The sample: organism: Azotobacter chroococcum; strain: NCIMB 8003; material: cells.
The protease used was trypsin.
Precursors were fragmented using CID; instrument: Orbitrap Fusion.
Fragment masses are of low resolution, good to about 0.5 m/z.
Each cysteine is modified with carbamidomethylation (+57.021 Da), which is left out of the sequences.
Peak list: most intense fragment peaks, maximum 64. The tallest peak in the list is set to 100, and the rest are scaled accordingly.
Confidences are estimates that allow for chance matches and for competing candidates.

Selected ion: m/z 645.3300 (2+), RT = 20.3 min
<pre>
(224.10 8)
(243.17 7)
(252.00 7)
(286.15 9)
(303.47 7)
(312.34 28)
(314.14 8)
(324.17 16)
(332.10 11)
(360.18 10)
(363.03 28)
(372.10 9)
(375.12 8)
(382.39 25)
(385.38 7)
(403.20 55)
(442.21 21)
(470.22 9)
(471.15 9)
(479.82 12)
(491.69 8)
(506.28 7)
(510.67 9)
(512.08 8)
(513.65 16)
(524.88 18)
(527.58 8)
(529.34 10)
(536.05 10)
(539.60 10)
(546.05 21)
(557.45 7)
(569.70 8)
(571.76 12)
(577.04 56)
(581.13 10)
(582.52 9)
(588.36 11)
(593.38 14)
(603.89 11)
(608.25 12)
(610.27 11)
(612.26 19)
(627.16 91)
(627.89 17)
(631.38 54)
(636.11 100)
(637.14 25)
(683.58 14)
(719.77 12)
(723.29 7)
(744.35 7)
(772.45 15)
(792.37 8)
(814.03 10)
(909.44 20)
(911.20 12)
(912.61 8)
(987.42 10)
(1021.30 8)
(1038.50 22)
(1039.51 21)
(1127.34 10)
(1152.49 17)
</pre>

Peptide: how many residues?
It has 10 residues.

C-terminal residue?
Residue: arginine (R).

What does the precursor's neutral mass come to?
1288.645 Da, from (m/z − 1.00728) × 2.

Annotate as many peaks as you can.
224.10 (a(2)) | 252.00 (b(2)) | 286.15 (y(2)-NH3) | 363.03 (b(3)-H2O) | 546.05 (y(4)) | 577.04 (y(9)^2) | 631.38 (b(5)) | 636.11 (parent-H2O^2) | 744.35 (b(6)) | 772.45 (y(6)) | 909.44 (y(7)) | 987.42 (b(8)) | 1038.50 (y(8)) | 1152.49 (y(9))

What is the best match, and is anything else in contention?
HNEHLLNEQR
ID confidence: very high
Also possible: none found